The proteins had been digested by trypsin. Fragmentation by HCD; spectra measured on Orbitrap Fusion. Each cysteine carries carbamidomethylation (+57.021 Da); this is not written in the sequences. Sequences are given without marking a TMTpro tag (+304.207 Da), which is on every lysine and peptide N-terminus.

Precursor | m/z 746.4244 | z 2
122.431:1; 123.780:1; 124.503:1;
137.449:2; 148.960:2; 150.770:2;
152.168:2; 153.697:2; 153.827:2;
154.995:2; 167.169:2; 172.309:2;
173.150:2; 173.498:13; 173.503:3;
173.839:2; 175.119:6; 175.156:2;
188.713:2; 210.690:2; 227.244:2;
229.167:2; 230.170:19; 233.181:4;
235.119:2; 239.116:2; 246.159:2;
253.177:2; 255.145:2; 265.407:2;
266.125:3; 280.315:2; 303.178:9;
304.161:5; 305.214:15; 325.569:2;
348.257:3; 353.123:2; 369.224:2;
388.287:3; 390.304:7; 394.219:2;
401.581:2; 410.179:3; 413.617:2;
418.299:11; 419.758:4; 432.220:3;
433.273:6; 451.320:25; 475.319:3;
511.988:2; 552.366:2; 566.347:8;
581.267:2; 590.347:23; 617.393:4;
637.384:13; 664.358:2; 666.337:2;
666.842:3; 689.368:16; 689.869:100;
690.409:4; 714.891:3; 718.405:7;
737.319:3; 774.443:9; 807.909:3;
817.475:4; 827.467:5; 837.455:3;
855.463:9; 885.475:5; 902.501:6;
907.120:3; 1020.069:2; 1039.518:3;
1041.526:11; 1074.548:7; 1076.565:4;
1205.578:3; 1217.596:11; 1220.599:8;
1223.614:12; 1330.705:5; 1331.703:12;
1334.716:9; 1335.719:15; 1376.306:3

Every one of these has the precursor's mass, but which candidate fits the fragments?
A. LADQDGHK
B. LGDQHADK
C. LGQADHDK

LGDQHADK (B).

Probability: 0.99
Labelled peaks:
intact tag	305.214
a1	390.304
b1	418.299
y1	451.320
b2	475.319
y2	566.347
b3	590.347
y3	637.384
a4	690.409
b4	718.405
y4	774.443
a5	827.467
b5-H2O	837.455
b5	855.463
y5-NH3	885.475
y5	902.501
b7	1041.526
y7	1074.548